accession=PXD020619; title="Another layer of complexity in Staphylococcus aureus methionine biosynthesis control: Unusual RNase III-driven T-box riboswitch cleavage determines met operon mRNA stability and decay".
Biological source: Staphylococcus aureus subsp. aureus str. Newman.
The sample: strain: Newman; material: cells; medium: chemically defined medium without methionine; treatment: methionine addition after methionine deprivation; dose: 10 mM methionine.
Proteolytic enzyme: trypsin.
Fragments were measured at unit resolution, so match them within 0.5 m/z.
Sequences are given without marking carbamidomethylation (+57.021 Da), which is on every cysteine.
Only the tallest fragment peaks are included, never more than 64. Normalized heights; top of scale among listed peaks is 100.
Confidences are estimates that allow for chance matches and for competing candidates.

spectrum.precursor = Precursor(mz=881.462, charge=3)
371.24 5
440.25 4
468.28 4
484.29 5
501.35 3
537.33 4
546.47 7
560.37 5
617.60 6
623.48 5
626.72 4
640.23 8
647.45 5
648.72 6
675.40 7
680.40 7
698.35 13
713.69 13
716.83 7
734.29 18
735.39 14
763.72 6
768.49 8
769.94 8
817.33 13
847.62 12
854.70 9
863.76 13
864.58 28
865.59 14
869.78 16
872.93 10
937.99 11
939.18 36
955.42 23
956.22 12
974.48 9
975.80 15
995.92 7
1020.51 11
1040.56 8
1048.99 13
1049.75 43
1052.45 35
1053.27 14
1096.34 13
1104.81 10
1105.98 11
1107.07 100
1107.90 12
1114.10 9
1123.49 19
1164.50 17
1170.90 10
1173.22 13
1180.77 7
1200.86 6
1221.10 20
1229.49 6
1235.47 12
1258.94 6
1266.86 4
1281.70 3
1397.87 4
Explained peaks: y4 at 546.47, b12^2+ at 640.23, y5 at 647.45, b13^2+ at 713.69, y6 at 734.29, b14^2+ at 769.94, y7 at 847.62, b17^2+ at 955.42, y8 at 975.80, b19^2+ at 1048.99, y9 or b20-H2O^2+ at 1104.81
Ranking:
1. [+26.0157]-VKNGLEPTEVANFLEQLSTEIER 80%
Observed mass: 2641.364 Da